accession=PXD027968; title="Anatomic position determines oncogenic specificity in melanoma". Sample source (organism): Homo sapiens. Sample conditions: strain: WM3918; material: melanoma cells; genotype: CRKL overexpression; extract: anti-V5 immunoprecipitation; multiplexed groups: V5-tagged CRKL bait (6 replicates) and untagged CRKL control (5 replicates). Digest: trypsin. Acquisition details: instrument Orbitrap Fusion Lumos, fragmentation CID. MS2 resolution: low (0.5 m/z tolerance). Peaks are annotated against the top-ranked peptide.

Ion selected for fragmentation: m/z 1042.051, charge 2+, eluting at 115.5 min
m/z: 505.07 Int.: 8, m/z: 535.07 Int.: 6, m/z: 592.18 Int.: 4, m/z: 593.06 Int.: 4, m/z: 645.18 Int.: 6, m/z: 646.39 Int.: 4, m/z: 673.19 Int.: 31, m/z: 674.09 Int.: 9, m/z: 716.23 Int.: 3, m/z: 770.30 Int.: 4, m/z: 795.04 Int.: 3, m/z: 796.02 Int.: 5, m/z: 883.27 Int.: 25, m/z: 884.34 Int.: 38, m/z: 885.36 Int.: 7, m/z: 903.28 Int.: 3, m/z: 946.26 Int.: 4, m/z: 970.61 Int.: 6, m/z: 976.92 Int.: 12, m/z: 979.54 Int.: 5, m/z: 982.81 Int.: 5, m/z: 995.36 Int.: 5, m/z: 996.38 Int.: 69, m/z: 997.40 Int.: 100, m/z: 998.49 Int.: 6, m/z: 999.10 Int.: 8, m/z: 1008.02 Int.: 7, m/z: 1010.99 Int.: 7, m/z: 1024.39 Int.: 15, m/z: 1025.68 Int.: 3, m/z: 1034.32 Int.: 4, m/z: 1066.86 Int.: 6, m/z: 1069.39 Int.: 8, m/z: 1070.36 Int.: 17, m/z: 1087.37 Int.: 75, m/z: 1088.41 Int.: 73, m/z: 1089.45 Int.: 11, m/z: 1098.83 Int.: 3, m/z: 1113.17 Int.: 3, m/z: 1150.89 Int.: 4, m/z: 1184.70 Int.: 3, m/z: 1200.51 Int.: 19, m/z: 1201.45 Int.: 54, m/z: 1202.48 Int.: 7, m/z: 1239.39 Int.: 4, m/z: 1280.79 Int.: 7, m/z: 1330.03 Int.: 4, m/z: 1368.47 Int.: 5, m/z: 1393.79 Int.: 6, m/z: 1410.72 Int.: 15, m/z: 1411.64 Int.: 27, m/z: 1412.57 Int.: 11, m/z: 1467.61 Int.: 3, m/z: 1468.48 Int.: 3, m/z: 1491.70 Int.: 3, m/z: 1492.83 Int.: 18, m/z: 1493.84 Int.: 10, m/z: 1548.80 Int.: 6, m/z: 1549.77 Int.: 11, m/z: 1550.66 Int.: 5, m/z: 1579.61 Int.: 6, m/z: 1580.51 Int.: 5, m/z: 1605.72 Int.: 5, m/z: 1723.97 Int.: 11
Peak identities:
ion	m/z
y6	535.07
y7	592.18
y12	1087.37
y13	1200.51
y15	1410.72
b3	505.07
b5	673.19
b6	770.30
b7	883.27
b8	996.38
b13	1491.70
b14	1548.80
b15	1605.72
y12-H2O	1069.39
a5	645.18
b5 M+1	674.09
Leading candidate: (+229.16)-MGSPAPLLPGDLLGGGSDSI
Probability: 0.90
Other possibilities: nothing close
Chemical formula: C88[13C]4H152N21[15N]O30S
Theoretical neutral mass: 2082.0870 Da
Share of listed intensity explained: 34%
Backbone bonds with an ion: 8 of 19
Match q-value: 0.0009
From protein: Trinucleotide repeat-containing gene 6B protein (TNRC6B, Q9UPQ9)
Taxon: Homo sapiens
Neutral mass: 2082.087 Da